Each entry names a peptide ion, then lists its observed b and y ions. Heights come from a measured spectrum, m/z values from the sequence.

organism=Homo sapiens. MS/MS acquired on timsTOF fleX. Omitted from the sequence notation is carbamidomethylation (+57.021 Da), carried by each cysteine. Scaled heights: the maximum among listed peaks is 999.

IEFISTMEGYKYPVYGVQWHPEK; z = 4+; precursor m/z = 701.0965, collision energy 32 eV
243.134[855] b2
373.208[486] y3
390.202[144] b3
490.751[639] y8²⁺
503.286[648] b4
510.267[495] y4
572.283[747] y9²⁺
670.343[315] y11²⁺
696.346[999] y5
731.850[801] b12²⁺
751.875[747] y12²⁺
824.405[549] y6
829.910[594] b14²⁺
897.454[513] y14²⁺
911.442[459] b15²⁺
923.473[198] y7
925.965[612] y15²⁺
939.953[954] b16²⁺
980.495[900] y8
990.486[810] y16²⁺
1008.471[522] b9
1056.006[504] y17²⁺
1143.558[864] y9
1150.046[423] y19²⁺
1206.588[594] y20²⁺
1242.627[234] y10
1299.629[630] b11
1339.679[747] y11

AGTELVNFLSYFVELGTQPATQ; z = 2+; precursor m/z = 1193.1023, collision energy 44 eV
248.124[207] y2
319.161[190] y3
359.156[179] b4
416.214[999] y4
472.240[177] b5
544.273[561] y5
571.309[251] b6
645.320[215] y6
685.352[241] b7
702.342[287] y7
815.426[292] y8
832.420[248] b8
944.468[563] y9
945.504[548] b9
1032.536[151] b10
1043.537[218] y10
1190.605[156] y11
1195.599[97] b11
1342.668[149] b12
1353.668[166] y12
1440.701[261] y13
1441.736[149] b13
1553.785[28] y14
1570.779[26] b14
1683.863[56] b15

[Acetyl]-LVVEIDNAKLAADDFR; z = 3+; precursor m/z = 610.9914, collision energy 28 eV
322.187[347] y2
437.214[224] y3
512.787[224] b9²⁺
552.241[361] y4
569.329[123] b10²⁺
618.304[333] y11²⁺
623.278[512] y5
674.846[249] y12²⁺
694.315[999] y6
739.368[287] y13²⁺
755.393[260] b14²⁺
788.902[312] y14²⁺
807.400[617] y7
838.436[235] y15²⁺
896.472[249] b8
935.495[298] y8
1024.567[350] b9
1120.575[179] y10
1137.651[350] b10
1477.728[158] y13